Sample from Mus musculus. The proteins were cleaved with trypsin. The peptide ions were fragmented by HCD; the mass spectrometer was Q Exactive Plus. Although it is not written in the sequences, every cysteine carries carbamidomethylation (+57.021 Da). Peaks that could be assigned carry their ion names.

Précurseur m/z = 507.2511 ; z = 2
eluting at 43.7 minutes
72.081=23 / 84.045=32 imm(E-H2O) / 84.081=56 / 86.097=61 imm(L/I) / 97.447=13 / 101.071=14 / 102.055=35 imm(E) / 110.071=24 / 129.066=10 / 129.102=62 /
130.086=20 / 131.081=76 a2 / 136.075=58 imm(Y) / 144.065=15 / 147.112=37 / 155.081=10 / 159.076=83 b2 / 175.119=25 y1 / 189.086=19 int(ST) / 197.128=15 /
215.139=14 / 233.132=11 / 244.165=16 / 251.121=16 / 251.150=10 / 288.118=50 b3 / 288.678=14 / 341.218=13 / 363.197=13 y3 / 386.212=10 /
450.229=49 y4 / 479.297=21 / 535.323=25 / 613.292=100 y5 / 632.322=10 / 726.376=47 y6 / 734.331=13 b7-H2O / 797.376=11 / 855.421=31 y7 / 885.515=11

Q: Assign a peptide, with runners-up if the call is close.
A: SAELYSTSR (99%)

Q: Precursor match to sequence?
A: Error +5.0 ppm vs. calculated m/z 507.2485.